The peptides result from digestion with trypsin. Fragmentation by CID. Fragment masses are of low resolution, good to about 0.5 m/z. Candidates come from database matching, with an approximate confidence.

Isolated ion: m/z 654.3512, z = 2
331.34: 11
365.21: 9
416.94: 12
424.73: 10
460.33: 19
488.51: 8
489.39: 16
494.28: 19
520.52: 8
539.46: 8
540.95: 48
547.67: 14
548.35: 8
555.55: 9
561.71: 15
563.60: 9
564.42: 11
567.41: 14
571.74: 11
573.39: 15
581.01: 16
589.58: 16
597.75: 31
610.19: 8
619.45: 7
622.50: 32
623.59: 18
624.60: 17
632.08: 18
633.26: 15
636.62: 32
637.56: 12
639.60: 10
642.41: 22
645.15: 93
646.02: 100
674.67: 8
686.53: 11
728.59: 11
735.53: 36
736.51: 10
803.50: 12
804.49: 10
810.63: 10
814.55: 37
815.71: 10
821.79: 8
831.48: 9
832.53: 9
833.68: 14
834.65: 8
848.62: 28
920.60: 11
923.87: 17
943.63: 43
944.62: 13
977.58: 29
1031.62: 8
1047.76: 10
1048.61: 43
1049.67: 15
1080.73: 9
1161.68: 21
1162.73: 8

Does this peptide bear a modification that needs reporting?
Yes, as follows: acetylation on the N-terminus.

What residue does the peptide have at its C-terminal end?
Lysine [K].

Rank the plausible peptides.
(+42.01)-ANHEQIIEAIK (prob. 0.99)

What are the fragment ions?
{"645.15": "prec-H2O²⁺", "540.95": "y9²⁺", "1048.61": "b9", "943.63": "y8", "814.55": "y7", "735.53": "b6", "622.50": "b5", "597.75": "y10²⁺", "977.58": "b8", "848.62": "b7", "1161.68": "b10", "460.33": "y4", "494.28": "b4", "573.39": "y5", "1049.67": "b9 isotope", "944.62": "y8 isotope", "686.53": "y6", "331.34": "y3", "815.71": "y7 isotope", "736.51": "b6 isotope", "365.21": "b3", "831.48": "b7-NH3", "1080.73": "y9", "1031.62": "b9-NH3", "1162.73": "b10 isotope"}

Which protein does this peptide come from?
Large ribosomal subunit protein bL12 (rplL, A6QEJ2), residues 2 to 12.

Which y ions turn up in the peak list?
y3, y4, y5, y6, y7, y8, y9 and y10.